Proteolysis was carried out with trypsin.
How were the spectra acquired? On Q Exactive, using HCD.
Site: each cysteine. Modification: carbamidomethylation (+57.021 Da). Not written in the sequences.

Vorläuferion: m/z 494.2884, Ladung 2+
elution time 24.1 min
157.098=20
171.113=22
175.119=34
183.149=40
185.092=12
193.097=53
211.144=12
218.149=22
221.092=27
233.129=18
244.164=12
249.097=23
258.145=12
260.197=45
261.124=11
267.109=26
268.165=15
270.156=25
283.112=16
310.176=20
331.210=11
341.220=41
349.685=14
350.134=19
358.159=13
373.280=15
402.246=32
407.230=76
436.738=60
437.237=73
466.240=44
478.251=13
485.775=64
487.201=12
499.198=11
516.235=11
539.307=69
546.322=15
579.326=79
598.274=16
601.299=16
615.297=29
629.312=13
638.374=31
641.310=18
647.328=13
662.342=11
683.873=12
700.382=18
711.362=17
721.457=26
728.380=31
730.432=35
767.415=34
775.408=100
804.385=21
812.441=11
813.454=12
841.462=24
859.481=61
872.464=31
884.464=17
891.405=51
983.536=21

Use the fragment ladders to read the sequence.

The 2+ precursor at m/z 494.2884 corresponds to a neutral mass of 986.562 Da.

The y series goes from the C-terminus, and its starting value is water plus a proton (19.018):
y2 260.197: +241.179 = possibly K + L/I
y3 373.280: +113.083 = L/I
y 730.432: +357.152 = a gap that this step does not resolve
y 859.481: +129.049 = E
From the last y ion to the intact peptide (MH+): 128.09 = K

From a start of one proton (1.007), the b ions read from the N-terminal end:
b2 258.145: +257.138 = possibly E + K, or R + T
b4 516.235: +258.090 = a gap consistent with E + E
b5 615.297: +99.062 = V
b6 728.380: +113.083 = L/I
b7 841.462: +113.082 = L/I
The whole peptide (MH+ - H2O) lies 128.10 above the last b ion, matching K

Result: KE(258.090 Da)VLLK, incomplete where a mass is shown. Mass does not tell L from I, so L stands for either.

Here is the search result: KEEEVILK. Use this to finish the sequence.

258.090: EE, 258.085 by calculation
The whole peptide comes to 986.565 Da, against 986.562 measured.

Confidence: 0.99
Peak assignments: y(2) at 260.197 | y(3) at 373.280 | y(6) at 730.432 | y(7) at 859.481 | b(2) at 258.145 | b(4) at 516.235 | b(5) at 615.297 | b(6) at 728.380 | b(7) at 841.462 | b(4)-17 at 499.198 | b(5)-17 at 598.274 | b(6)-17 at 711.362 | a(6) at 700.382 | precursor-17^2 at 485.775 | int(EEV) at 358.159 | int(EEEV) at 487.201
Probable co-eluting peptide: LPPRDPYK (2+, m/z 493.28): b(2) at 211.144 | y(2) at 310.176 | y(3) at 407.230 | b(5) at 579.326 | y(6) at 775.408 | y(7) at 872.464